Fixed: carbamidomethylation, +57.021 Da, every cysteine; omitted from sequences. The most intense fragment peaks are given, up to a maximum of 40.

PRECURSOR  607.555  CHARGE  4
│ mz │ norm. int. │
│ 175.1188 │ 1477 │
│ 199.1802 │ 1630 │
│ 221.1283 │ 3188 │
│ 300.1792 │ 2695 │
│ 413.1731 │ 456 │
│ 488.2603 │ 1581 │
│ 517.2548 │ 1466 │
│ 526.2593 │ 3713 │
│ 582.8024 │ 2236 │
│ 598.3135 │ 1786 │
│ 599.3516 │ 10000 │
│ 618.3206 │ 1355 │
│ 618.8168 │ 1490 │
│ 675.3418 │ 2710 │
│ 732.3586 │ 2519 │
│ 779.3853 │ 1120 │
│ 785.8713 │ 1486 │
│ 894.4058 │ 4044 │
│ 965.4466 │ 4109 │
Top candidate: LLHFHMGSQIANLADYQHGFK - 90%
PTMs: none
Bonds covered: 8 of 20
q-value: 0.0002
Protein: Biosynthetic arginine decarboxylase (speA, Q88QC7)
Location: 251-271
Organism: Pseudomonas putida
Order taken from the database: L1-Q9, Y16-Q17, H18-K21
Peak annotations: y4+ at 488.2603 | y6+ at 779.3853 | y7+ at 894.4058 | y8+ at 965.4466 | b9++ at 526.2593 | b10++ at 582.8024 | b11++ at 618.3206 | b12++ at 675.3418 | b9-H2O++ at 517.2548 | a2+ at 199.1802 | b11++ isotope at 618.8168

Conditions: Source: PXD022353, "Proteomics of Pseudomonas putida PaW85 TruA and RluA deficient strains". The material is from Pseudomonas putida KT2440. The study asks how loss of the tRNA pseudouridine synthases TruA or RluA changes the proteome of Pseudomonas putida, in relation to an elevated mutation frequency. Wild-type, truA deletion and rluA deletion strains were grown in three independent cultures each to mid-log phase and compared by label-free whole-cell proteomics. Conditions of this sample: strain: PaW85 (KT2440 isogenic); material: whole cells; genotype: rluA deletion; medium: M9 glucose + casamino acids; time: mid-log phase. The peptides result from digestion with trypsin. Note that the instrument was LTQ Orbitrap XL.